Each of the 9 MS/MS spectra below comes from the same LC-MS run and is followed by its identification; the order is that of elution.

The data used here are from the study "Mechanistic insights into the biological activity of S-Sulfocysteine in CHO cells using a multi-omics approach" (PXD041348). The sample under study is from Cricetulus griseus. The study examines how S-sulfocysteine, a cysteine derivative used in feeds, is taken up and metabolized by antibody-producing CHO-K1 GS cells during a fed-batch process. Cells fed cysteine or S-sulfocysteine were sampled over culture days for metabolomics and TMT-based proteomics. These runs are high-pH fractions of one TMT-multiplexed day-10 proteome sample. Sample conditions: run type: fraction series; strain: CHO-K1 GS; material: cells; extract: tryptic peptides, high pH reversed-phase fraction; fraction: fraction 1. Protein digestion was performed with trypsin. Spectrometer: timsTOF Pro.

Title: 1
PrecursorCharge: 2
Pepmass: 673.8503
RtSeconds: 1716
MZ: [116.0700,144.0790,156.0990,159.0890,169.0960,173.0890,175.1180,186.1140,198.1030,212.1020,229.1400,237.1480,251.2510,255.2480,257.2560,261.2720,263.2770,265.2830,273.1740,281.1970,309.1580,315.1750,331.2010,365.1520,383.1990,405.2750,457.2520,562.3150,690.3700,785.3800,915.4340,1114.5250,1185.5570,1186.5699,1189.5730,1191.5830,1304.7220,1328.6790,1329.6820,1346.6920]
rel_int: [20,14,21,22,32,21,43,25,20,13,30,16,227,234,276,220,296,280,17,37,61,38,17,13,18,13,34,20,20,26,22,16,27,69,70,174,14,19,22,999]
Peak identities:
y(1): 175.1180
y(5): 457.2520
y(9): 785.3800
b(2): 562.3150
b(4): 690.3700
y(4)-NH3: 383.1990
a(1): 405.2750
prec: 1346.6920
Peptide call: [TMTpro]-QEAGAEGGPAR
Certainty: fairly confident, 90%
Other possibilities: n/a
Mods: a TMTpro tag on the N-terminus
Measured neutral mass: 1345.686 Da
Residues whose order the peaks leave open: Q1-E2, A3-G4, A5-E6, G7-A10

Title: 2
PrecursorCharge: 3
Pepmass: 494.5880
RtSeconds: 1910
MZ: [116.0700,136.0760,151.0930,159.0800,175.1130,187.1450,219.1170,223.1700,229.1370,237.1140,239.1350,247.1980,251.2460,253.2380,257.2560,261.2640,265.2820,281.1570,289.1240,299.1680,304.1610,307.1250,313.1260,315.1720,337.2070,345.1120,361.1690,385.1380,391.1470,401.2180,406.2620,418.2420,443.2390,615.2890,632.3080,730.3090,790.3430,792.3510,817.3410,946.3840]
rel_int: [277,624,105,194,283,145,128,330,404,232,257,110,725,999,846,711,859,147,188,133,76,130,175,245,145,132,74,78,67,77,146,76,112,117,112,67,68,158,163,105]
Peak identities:
y(2): 304.1610
y(5): 632.3080
b(1): 406.2620
y(3)-NH3: 443.2390
y(5)-NH3: 615.2890
y(6)-NH3: 730.3090
y(7)-NH3: 817.3410
y(8)-NH3: 946.3840
Peptide call: [TMTpro]-TLESDGDRER
Certainty: fairly confident, 90%
Other possibilities: n/a
Mods: a TMTpro tag on the N-terminus
Measured neutral mass: 1480.742 Da
Residues whose order the peaks leave open: L2-D5, G6-R8, E9-R10

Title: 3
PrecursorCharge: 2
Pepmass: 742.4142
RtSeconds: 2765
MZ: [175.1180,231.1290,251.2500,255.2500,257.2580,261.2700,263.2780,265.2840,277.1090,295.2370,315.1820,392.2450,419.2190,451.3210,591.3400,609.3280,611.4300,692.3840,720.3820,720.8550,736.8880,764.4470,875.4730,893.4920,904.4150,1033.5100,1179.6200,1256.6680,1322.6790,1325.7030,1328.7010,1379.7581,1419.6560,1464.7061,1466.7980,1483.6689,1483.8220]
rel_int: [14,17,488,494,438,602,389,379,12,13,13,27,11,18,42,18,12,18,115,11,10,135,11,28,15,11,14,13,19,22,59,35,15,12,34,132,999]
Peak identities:
y(1): 451.3210
y(4): 764.4470
y(5): 893.4920
b(1): 392.2450
b(3): 591.3400
b(4): 720.3820
b(7): 1033.5100
y(5)-H2O: 875.4730
a(4): 692.3840
prec: 1483.8220
Peptide call: [TMTpro]-SAQEPSEK[TMTpro]
Certainty: fairly confident, 90%
Other possibilities: n/a
Mods: a TMTpro tag on the N-terminus and a TMTpro tag on K8
Measured neutral mass: 1482.814 Da
Residues whose order the peaks leave open: A2-Q3, P5-E7

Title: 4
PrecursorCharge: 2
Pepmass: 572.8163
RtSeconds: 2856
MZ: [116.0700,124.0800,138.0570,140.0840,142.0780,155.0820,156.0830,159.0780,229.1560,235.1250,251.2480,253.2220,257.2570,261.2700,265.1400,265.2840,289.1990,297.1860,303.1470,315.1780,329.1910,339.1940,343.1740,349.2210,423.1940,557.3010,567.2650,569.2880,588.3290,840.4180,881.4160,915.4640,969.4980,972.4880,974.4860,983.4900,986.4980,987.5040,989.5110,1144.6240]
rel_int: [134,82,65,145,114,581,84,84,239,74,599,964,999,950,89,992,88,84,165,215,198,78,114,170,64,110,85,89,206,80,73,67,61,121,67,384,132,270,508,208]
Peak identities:
y(3): 329.1910
y(5): 557.3010
b(3): 588.3290
prec: 1144.6240
Peptide call: [TMTpro]-PGEVEGPR
Certainty: fairly confident, 90%
Other possibilities: n/a
Mods: a TMTpro tag on the N-terminus
Measured neutral mass: 1143.618 Da
Residues whose order the peaks leave open: P1-E3, V4-E5, G6-R8

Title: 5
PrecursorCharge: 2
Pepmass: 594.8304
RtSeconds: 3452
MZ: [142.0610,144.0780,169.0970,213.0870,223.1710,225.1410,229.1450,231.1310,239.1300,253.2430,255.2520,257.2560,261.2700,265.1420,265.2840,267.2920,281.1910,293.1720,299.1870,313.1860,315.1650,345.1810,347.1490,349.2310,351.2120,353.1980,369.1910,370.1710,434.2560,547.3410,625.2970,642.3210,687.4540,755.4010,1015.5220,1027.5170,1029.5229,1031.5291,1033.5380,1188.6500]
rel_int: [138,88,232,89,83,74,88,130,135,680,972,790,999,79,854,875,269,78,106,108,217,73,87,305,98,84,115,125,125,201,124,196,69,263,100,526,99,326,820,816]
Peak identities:
y(6): 642.3210
y(7): 755.4010
b(1): 434.2560
b(2): 547.3410
y(3)-H2O: 369.1910
y(3)-NH3: 370.1710
y(6)-NH3: 625.2970
prec: 1188.6500
Peptide call: [TMTpro]-EIPASPDR
Certainty: fairly confident, 90%
Other possibilities: n/a
Mods: a TMTpro tag on the N-terminus
Measured neutral mass: 1187.646 Da
Residues whose order the peaks leave open: P3-R8

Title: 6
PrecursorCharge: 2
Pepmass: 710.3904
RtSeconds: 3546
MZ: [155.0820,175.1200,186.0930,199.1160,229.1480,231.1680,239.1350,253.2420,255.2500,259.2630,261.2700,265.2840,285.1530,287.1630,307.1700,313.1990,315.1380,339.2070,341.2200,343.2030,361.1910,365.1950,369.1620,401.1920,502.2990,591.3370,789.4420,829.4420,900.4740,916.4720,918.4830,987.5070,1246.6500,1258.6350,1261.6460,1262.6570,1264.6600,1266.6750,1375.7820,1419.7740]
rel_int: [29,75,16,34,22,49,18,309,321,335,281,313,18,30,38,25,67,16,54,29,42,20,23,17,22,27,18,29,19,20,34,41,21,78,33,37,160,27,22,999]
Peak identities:
y(1): 175.1200
y(4): 502.2990
y(7): 829.4420
y(8): 916.4720
y(9): 987.5070
b(3): 591.3370
b(5): 789.4420
b(6): 918.4830
y(5)-H2O 2+: 307.1700
b(6)-H2O: 900.4740
prec: 1419.7740
Peptide call: [TMTpro]-QASPTEVVER
Certainty: fairly confident, 90%
Other possibilities: n/a
Mods: a TMTpro tag on the N-terminus
Measured neutral mass: 1418.766 Da
Residues whose order the peaks leave open: P4-T5, V7-E9

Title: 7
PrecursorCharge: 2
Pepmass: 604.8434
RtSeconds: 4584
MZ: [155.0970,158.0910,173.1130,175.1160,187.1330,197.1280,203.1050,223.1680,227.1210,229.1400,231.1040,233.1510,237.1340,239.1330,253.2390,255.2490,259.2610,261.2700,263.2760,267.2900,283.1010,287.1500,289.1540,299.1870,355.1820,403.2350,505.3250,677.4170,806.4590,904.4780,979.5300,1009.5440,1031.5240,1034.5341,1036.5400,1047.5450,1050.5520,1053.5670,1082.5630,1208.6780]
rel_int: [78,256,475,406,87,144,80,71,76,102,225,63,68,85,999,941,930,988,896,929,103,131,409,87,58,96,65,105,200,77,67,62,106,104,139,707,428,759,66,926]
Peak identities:
y(1): 175.1160
y(3): 403.2350
b(2): 505.3250
b(4): 677.4170
b(5): 806.4590
y(1)-NH3: 158.0910
prec: 1208.6780
Peptide call: [TMTpro]-SLTAEIDR
Certainty: fairly confident, 90%
Other possibilities: n/a
Mods: a TMTpro tag on the N-terminus
Measured neutral mass: 1207.672 Da
Residues whose order the peaks leave open: S1-L2, T3-A4, I6-D7

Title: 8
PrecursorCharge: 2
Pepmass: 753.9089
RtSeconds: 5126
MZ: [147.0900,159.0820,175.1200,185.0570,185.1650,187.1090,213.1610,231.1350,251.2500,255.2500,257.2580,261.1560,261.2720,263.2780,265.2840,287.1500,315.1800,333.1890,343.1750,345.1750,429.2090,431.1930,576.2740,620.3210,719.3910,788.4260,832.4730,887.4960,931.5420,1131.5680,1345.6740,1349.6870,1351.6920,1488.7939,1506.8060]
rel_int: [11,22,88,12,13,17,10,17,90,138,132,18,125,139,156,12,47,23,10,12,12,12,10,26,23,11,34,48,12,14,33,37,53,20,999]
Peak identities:
y(1): 175.1200
y(3): 333.1890
y(6): 576.2740
y(8): 788.4260
y(9): 887.4960
y(11): 1131.5680
b(3): 620.3210
b(4): 719.3910
b(5): 832.4730
b(6): 931.5420
y(3)-H2O: 315.1800
y(4)-NH3: 431.1930
prec: 1506.8060
Peptide call: [TMTpro]-AEDVLVGADSAR
Certainty: fairly confident, 90%
Other possibilities: n/a
Mods: a TMTpro tag on the N-terminus
Measured neutral mass: 1505.803 Da
Residues whose order the peaks leave open: E2-D3, G7-D9, S10-A11

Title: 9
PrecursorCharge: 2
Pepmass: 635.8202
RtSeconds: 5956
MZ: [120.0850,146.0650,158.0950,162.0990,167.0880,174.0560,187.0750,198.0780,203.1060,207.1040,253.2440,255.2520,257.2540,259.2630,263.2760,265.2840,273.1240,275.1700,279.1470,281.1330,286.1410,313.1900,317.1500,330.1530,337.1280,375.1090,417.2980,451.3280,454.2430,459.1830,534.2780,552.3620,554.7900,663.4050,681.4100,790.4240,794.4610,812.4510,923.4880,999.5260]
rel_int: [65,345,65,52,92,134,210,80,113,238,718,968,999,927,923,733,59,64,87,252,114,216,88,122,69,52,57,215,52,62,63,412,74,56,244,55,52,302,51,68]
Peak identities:
y(1): 451.3280
y(2): 552.3620
y(3): 681.4100
y(4): 812.4510
b(1): 174.0560
b(2): 273.1240
b(3): 330.1530
b(4): 459.1830
y(3)-H2O: 663.4050
y(5)-H2O: 923.4880
a(1): 146.0650
Peptide call: [Acetyl]-MVGEMETK[TMTpro]
Certainty: confident, 99%
Other possibilities: n/a
Mods: acetylation on the N-terminus and a TMTpro tag on K8
Measured neutral mass: 1269.626 Da
Residues whose order the peaks leave open: none